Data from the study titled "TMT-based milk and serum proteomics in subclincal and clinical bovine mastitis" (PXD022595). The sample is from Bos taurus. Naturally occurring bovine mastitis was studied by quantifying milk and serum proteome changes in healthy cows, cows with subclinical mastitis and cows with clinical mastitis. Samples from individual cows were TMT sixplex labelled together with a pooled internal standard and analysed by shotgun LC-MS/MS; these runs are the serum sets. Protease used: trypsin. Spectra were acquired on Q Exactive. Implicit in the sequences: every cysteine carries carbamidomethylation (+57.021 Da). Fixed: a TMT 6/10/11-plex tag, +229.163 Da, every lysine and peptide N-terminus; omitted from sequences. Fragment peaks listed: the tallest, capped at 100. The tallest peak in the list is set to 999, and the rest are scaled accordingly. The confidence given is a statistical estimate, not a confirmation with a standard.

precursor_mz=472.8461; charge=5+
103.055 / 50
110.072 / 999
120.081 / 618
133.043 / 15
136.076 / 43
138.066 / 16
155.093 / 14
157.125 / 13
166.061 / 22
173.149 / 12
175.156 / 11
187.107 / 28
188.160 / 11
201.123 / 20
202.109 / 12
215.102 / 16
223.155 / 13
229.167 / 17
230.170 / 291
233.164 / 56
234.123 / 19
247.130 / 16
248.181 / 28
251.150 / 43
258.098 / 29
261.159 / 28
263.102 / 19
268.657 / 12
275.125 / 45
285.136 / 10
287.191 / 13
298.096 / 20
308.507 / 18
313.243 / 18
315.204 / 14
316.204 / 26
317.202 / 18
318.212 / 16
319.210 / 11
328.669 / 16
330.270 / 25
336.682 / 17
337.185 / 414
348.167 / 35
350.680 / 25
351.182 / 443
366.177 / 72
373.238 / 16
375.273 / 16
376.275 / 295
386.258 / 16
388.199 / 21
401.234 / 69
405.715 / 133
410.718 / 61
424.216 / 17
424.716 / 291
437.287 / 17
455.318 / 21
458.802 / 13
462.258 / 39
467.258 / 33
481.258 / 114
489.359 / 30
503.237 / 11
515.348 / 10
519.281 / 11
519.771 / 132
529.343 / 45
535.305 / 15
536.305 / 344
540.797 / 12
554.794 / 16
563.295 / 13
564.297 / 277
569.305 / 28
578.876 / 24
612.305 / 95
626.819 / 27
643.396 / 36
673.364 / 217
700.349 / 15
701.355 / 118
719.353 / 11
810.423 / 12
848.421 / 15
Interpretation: GNYHFLFDVDLHHCK
ID confidence: 0.99
Mods: only the fixed ones
Formula: C103[13C]8H160N26[15N]2O27S
Precursor error: +0.2 ppm
Source protein: Protein HP-20 homolog (Q2KIT0)
Position in protein: 112-126
Protein's organism: Bos taurus
Neutral mass: 2359.194 Da
Peak annotations: [(376.275, "y1"), (536.305, "y2"), (268.657, "y2 2+"), (673.364, "y3"), (337.185, "y3 2+"), (810.423, "y4"), (405.715, "y4 2+"), (462.258, "y5 2+"), (308.507, "y5 3+"), (519.771, "y6 2+"), (569.305, "y7 2+"), (626.819, "y8 2+"), (700.349, "y9 2+"), (287.191, "b1"), (401.234, "b2"), (564.297, "b3"), (701.355, "b4"), (351.182, "b4 2+"), (848.421, "b5"), (424.716, "b5 2+"), (481.258, "b6 2+"), (554.794, "b7 2+"), (612.305, "b8 2+"), (719.353, "b10 2+"), (519.281, "y2-NH3"), (328.669, "y3-NH3 2+"), (373.238, "a2"), (187.107, "internal DV-CO"), (215.102, "internal DV"), (223.155, "internal LH-CO"), (233.164, "internal FL-CO"), (247.130, "internal HH-CO"), (251.150, "internal LH"), (261.159, "internal FL"), (263.102, "internal FD"), (275.125, "internal HH"), (285.136, "internal HF"), (298.096, "internal HC"), (366.177, "internal DLH"), (503.237, "internal DLHH"), (110.072, "imm. H"), (120.081, "imm. F"), (133.043, "imm. C(cam)"), (136.076, "imm. Y"), (230.170, "tag ion")]